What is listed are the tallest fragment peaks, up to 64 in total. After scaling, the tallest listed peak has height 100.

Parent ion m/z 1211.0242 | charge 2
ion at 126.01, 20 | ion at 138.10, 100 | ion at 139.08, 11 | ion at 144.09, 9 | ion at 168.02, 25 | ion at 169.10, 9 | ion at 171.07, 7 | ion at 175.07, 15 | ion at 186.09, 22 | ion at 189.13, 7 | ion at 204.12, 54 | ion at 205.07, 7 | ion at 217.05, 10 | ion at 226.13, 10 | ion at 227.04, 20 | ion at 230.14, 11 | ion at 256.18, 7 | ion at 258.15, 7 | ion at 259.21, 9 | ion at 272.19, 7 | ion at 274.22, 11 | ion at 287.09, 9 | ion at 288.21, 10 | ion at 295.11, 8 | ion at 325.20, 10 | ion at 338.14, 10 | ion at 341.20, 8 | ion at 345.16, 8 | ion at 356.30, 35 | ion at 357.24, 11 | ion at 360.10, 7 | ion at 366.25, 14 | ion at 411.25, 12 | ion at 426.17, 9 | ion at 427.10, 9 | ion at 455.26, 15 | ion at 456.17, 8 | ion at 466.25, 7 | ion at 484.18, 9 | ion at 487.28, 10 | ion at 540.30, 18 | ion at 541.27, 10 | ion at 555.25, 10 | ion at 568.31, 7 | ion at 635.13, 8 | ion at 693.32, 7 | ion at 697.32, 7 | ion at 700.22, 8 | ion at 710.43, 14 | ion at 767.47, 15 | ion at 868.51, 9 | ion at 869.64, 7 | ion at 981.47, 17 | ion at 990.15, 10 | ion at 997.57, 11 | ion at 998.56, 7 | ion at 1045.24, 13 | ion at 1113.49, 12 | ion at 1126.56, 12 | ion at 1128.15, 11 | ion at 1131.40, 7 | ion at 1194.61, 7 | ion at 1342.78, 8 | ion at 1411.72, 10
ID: SEQPEEVLS(+79.97)SEEETAGVEHVR (90%) / SEQPEEVLSS(+79.97)EEETAGVEHVR (10%)
Too few site-determining ions to place the modification firmly.
Theoretical neutral mass: 2420.0381 Da; Error: -1.7 ppm; Backbone bonds with an ion: 12 of 20; Protein match: Receptor-type tyrosine-protein phosphatase N2 (Ptprn2, P80560); Location: 414-434; Organism: Mus musculus
Assignments for the leading candidate:
m/z 175.07: y1
m/z 274.22: y2
m/z 411.25: y3
m/z 540.30: y4
m/z 767.47: y7
m/z 868.51: y8
m/z 997.57: y9
m/z 1126.56: y10
m/z 1342.78: y12
m/z 217.05: b2
m/z 345.16: b3
m/z 700.22: b6
m/z 256.18: y2-H2O
m/z 1411.72: y13-H3PO4
m/z 981.47: b9-H3PO4
m/z 189.13: a2
m/z 998.56: y9 iso1

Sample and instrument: The sample material stems from Mus musculus. Data were collected on Orbitrap Fusion Lumos. Fragment masses are of low resolution, good to about 0.5 m/z.